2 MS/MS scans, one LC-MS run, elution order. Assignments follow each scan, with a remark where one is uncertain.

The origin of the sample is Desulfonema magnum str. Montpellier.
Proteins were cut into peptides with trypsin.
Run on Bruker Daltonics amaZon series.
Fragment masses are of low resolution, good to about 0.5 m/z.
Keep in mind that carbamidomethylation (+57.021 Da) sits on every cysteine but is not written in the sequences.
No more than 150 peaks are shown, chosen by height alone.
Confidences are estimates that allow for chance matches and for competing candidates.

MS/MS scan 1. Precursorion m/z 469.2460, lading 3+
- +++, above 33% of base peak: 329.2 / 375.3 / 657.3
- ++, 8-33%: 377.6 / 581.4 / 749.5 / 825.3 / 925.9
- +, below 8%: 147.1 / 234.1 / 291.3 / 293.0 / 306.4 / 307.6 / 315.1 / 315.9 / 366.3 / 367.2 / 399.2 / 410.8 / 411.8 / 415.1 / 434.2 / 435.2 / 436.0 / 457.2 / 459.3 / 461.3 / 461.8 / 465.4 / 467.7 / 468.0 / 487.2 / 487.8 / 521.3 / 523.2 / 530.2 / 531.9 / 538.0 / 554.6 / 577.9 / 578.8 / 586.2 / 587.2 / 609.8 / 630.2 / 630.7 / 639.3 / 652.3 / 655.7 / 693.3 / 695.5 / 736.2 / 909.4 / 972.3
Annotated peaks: 749.5 (y7); 315.1 (b3); 657.3 (b6); 329.2 (b6(2+)); 377.6 (b7-NH3(2+)); 375.3 (y3 or y7(2+))
Match: QADDKVLSSSIDK
Confidence: about even, 55%
Precursor neutral mass: 1404.716 Da

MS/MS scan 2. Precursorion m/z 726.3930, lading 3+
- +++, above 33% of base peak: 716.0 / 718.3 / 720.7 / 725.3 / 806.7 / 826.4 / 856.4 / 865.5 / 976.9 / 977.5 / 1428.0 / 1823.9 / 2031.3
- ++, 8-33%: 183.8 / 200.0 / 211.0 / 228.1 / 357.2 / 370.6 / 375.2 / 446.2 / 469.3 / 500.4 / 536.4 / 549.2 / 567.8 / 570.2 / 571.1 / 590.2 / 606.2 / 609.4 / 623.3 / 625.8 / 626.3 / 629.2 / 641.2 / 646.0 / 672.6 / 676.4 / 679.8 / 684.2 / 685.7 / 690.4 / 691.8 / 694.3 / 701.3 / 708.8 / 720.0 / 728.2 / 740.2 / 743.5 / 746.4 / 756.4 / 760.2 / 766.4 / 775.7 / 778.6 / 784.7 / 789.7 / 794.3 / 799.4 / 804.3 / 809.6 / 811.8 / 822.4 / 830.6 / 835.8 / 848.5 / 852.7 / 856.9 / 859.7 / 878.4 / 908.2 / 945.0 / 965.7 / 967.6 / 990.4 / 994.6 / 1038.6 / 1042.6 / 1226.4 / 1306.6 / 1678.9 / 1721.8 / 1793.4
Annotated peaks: none made
Match: unidentified
Precursor neutral mass: 2176.157 Da